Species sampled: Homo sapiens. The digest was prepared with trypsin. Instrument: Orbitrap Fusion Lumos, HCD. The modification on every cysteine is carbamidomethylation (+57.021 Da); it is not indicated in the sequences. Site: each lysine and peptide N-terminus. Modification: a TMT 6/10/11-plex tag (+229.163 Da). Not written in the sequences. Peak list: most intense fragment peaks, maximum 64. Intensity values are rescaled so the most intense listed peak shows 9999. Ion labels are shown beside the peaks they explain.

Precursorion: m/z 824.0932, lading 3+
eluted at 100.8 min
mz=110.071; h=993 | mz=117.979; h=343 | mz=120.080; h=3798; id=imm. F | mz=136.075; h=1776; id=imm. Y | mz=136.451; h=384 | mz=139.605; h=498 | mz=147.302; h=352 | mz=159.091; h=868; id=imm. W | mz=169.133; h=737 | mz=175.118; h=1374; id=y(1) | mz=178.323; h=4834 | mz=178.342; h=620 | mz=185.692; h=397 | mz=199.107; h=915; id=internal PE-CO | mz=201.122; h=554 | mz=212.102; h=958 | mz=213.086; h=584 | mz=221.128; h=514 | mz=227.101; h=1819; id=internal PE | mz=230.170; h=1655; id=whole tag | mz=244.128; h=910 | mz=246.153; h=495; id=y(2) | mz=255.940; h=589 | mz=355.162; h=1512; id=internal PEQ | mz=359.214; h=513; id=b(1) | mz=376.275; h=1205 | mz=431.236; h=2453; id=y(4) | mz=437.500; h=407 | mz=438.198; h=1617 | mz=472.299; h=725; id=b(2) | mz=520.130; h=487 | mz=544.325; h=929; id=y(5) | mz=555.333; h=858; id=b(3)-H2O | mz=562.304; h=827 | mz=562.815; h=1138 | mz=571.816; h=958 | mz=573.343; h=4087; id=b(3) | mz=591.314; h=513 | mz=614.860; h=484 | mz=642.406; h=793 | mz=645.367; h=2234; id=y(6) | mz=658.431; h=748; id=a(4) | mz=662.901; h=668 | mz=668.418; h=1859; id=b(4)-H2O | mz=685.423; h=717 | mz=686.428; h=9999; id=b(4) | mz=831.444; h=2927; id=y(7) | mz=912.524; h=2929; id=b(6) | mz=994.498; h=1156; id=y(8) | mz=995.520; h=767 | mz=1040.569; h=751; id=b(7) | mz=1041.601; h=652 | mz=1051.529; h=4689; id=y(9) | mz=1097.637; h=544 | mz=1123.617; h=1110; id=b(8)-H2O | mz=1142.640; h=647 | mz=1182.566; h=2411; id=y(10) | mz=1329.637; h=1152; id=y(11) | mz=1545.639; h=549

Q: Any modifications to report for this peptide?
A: No, none.

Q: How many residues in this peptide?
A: Residues: 19.

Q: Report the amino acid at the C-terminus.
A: Residue: arginine (R).

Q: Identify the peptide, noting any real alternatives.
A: ELTLPEQTFMGYWTIGQAR
Match confidence: 99%

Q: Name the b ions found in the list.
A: b1, b2, b3, b4, b6 and b7.

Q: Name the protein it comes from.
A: von Willebrand factor A domain-containing protein 8 (VWA8, A3KMH1), residues 1039 to 1057.

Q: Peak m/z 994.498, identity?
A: It is y(8) at m/z 994.498: the last 8 residues (YWTIGQAR), charge 1+.